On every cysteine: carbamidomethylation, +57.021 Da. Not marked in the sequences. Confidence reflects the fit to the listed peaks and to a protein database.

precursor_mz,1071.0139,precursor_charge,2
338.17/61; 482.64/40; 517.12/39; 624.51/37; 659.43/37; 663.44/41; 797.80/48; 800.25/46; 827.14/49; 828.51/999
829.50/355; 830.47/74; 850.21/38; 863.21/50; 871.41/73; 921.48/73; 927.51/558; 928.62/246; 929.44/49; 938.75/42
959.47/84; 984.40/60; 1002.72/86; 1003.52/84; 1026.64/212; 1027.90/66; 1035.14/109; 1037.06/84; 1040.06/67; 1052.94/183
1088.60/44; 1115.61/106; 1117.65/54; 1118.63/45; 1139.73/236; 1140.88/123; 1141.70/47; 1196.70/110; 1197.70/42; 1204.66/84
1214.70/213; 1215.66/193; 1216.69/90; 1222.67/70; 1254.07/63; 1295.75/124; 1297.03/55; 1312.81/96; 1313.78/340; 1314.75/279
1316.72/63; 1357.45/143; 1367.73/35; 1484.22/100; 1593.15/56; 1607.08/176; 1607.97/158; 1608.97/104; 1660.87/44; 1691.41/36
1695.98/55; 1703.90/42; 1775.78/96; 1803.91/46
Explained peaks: 338.17 [y2], 800.25 [b8-18], 828.51 [y6], 829.50 [y6 iso1], 871.41 [b9-18], 927.51 [y7], 928.62 [y7 iso1], 1002.72 [b10], 1026.64 [y8], 1115.61 [b11], 1139.73 [y9], 1140.88 [y9 iso1], 1196.70 [b12-18], 1214.70 [b12], 1215.66 [b12 iso1], 1295.75 [b13-18], 1313.78 [b13], 1314.75 [b13 iso1], 1607.08 [y14], 1607.97 [y14 iso1], 1803.91 [b17]
Leading candidate: EACSSPEGAIIVVPEYTYR
Reliability: 90%
Error: -0.7 ppm | Share of listed intensity explained: 63% | Measured neutral mass: 2140.013 Da | Residues the ladder does not order: E1-S5, P6-I10, P14-T17, Y18-R19

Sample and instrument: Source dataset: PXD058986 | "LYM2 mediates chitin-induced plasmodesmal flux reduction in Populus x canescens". The biological source of the sample is Populus tremula x Populus alba. The sample: strain: INRA 717-1B4; material: leaf; extract: chitin bead affinity pull-down, SDS-PAGE gel slice in-gel tryptic digest. The protease used was trypsin. Analysis was carried out on LTQ Orbitrap Velos. Fragments were measured at unit resolution, so match them within 0.5 m/z.